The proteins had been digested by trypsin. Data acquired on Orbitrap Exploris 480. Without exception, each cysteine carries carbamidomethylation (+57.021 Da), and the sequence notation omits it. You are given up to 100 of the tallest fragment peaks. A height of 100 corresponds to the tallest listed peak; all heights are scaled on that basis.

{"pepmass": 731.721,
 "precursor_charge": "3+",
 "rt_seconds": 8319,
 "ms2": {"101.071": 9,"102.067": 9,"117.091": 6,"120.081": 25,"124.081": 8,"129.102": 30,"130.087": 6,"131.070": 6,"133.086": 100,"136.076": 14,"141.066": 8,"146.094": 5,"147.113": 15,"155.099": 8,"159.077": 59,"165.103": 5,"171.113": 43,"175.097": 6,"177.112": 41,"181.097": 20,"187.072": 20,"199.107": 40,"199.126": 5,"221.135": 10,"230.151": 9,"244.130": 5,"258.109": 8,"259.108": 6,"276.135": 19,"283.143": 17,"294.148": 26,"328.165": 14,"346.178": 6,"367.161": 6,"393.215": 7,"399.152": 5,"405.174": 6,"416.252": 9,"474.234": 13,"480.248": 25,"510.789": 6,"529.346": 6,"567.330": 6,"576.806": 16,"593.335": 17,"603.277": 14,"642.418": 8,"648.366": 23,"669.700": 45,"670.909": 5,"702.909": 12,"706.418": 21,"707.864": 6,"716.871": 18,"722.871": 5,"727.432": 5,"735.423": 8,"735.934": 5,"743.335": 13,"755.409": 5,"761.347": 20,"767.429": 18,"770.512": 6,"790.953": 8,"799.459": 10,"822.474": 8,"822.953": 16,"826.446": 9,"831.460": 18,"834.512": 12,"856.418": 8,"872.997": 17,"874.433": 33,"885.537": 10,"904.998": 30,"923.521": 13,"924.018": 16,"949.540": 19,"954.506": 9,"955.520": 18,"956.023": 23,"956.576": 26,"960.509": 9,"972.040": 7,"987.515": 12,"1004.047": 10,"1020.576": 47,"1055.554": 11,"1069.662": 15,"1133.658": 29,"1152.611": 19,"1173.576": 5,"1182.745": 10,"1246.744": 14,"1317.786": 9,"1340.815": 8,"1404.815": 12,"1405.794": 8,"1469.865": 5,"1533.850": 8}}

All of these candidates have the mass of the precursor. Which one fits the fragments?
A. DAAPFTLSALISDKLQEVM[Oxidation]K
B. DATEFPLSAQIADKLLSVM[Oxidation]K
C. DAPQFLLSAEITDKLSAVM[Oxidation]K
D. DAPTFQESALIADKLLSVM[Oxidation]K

D, sequence DAPTFQESALIADKLLSVM[Oxidation]K.

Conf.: 99%
Ion assignments:
mz,ion
101.071,imm(Q)
120.081,imm(F)
129.102,y1-H2O
130.087,y1-NH3
147.113,y1
159.077,a2
187.072,b2
230.151,y2-CH4SO
294.148,y2
328.165,int PTF-H2O
346.178,int PTF
367.161,b4-H2O
393.215,y3
405.174,int FQE
416.252,y4-CH4SO
474.234,int PTFQ
480.248,y4
510.789,y9++
567.330,y10++
593.335,y5
603.277,int PTFQE
642.418,y6-CH4SO
669.700,y18+++
670.909,y13-CH4SO++
702.909,y13++
706.418,y6
767.429,y14++
770.512,y7-CH4SO
799.459,y15-CH4SO++
822.953,y15-NH3++
831.460,y15++
834.512,y7
872.997,y16-CH4SO++
885.537,y8-CH4SO
904.998,y16++
923.521,y17-CH4SO++
924.018,y17-CH4SO++ M+1
949.540,y8
955.520,y17++
956.023,y17++ M+1
956.576,y9-CH4SO
972.040,y18-CH4SO++
1004.047,y18++
1020.576,y9
1069.662,y10-CH4SO
1133.658,y10
1173.576,b11
1182.745,y11-CH4SO
1246.744,y11
1317.786,y12
1340.815,y13-CH4SO
1404.815,y13
1469.865,y14-CH4SO
1533.850,y14